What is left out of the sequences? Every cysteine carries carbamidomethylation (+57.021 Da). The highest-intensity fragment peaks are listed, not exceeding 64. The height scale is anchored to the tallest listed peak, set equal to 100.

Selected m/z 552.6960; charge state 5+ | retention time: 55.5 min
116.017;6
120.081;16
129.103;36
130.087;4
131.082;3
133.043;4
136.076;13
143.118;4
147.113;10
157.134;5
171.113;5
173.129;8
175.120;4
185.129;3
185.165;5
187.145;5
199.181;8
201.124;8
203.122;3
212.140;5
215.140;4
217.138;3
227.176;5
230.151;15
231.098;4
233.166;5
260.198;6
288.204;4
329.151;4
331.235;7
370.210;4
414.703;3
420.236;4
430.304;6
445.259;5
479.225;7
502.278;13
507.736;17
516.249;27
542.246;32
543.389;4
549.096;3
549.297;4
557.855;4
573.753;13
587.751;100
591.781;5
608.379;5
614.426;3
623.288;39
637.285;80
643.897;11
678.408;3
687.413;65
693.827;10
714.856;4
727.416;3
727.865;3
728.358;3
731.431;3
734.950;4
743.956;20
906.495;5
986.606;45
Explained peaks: imm. F (120.081), y1-H2O (129.103), y1-NH3 (130.087), imm. C(cam) (133.043), internal-VA-CO (143.118), y1 (147.113), internal-AI-CO (157.134), internal-VA (171.113), internal-LS-CO (173.129), internal-AI (185.129), internal-LS (201.124), internal-TK-H2O (212.140), internal-TK (230.151), y2 (260.198), y3 (331.235), b7(2+) (414.703), y4 (430.304), b8(2+) (479.225), b9(2+) (507.736), y5 (543.389), prec-H2O(5+) (549.096), prec-NH3(5+) (549.297), y11(2+) (557.855), b10(2+) (587.751), y12(2+) (608.379), y6 (614.426), b11(2+) (637.285), y13(2+) (643.897), y14-H2O(2+) (678.408), y14(2+) (687.413), b12(2+) (693.827), y15-H2O(2+) (734.950), y15(2+) (743.956), y10 (986.606)
Shortlist: {"REDREAAEGCVLSATKPGFAAIVALK": "secure, 99%"}
Modifications: only the fixed ones | Elemental formula: C119H199N35O38S | Calculated mass: 2758.4436 Da | Explained intensity: 69% | Precursor neutral mass: 2758.444 Da | Residues the ladder does not order: R1-A7, P17-A20

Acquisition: Sample details: organism: mouse cecal microbiota; treatment: 100% U-13C glucose labelling; medium: deoxygenated M9 medium with 0.3 g/L sodium thioglycolate; setting: anaerobic incubation. Digestion protease: trypsin. The instrument was Orbitrap Fusion Lumos, and the fragmentation method was HCD.